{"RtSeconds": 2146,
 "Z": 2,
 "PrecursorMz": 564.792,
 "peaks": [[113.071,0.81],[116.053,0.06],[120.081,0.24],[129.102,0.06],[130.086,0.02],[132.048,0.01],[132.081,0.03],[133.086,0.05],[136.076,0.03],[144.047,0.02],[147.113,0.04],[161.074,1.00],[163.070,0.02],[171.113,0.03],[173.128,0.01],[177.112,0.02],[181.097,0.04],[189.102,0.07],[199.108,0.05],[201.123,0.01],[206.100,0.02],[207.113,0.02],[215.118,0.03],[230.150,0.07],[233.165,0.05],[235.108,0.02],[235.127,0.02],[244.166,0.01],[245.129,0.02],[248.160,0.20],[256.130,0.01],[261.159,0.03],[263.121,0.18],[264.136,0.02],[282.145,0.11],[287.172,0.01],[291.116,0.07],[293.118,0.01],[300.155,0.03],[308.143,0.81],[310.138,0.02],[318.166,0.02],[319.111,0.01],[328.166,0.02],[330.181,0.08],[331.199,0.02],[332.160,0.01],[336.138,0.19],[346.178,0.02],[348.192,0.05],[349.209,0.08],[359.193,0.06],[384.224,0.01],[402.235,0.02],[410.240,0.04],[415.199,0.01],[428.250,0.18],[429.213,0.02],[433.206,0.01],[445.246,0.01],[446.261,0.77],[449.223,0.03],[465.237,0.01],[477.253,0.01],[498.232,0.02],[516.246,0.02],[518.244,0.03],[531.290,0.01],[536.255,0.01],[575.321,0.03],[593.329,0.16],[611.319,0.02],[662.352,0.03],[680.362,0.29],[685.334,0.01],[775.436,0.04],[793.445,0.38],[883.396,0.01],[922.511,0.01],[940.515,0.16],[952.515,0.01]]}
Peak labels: y1 +K (147.113); y2 +T (248.160); y3 +T (349.209); y4 +P (446.261); y5 +F (593.329); y6 +S (680.362); y7 +L (793.445); y8 +F (940.515); b2 +(cam)-MF (336.138); b3 +L (449.223); b4 +S (536.255); y1-18 (129.102); y1-17 (130.086); y2-18 (230.150); y3-18 (331.199); y4-18 (428.250); y4-17^2 (215.118); y5-18 (575.321); y6-18 (662.352); y7-18 (775.436); y8-18 (922.511); b4-18 (518.244); a1 (161.074); a2 (308.143); PT-28 internal (171.113); LS-28 internal (173.128); PT-18 internal (181.097); PT internal (199.108); LS internal (201.123); SF-28 internal (207.113); FL-28 internal (233.165); SF internal (235.108); FP internal (245.129); FL internal (261.159); PTT-18 internal (282.145); PTT internal (300.155); FPT-18 internal (328.166); FLS-18 internal (330.181); SFP internal (332.160); FPT internal (346.178); FLS internal (348.192); SFPT internal (433.206); LSFP internal (445.246); imm F (120.081)
First choice: (cam)-MFLSFPTTK (confidence 0.80); else M(cam)FLSFPTTK (confidence 0.10)
The doubt is over which residue is modified.

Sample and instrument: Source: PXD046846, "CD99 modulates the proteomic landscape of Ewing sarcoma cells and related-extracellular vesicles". Sampled organism(s): Homo sapiens. Conditions of this sample: strain: TC-71; material: extracellular vesicles from cell culture medium; health: Ewing sarcoma; medium: IMDM with 10% vesicle-depleted fetal bovine serum; time: 24 h conditioning; extract: RIPA lysate, tryptic digest. Protein digestion was performed with trypsin. Measured on Q Exactive.